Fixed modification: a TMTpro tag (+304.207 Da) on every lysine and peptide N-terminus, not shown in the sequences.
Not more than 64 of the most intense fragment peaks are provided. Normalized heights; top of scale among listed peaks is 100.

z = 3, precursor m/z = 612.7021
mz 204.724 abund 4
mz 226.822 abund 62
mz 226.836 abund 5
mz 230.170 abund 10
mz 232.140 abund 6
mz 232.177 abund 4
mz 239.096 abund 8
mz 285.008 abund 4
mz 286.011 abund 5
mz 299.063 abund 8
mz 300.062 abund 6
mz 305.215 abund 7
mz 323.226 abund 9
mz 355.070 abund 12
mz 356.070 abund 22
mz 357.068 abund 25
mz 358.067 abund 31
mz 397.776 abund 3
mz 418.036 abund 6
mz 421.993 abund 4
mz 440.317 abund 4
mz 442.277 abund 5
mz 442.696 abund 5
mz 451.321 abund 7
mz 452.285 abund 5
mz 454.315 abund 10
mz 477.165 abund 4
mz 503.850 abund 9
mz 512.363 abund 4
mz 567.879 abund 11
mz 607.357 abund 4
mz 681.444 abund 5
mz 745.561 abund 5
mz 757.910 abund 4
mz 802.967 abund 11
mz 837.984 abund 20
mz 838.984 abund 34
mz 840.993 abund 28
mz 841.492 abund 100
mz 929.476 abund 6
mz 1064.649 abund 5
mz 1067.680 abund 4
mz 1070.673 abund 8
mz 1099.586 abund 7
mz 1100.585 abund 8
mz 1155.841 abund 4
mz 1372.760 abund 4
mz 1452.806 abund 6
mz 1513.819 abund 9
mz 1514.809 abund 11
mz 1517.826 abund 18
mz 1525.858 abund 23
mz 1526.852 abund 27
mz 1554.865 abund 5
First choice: KGLVQINNGER
Probability: 90%
Other contenders: nothing close
Calculated monoisotopic mass: 1835.0874 Da | Error: -1.6 ppm | Measured neutral mass: 1835.084 Da | Order not shown by the fragments: I6-N7, N8-R11
Ion assignments: 567.88 b5^2 | 454.32 b3^2 | 503.85 b4^2 | 1100.59 y10+i | 1099.59 y10 | 305.22 cleaved tag | 929.48 y8 | 681.44 b7^2 | 397.78 b2^2

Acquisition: Digestion enzyme: trypsin. Acquisition instrument: Orbitrap Fusion Lumos.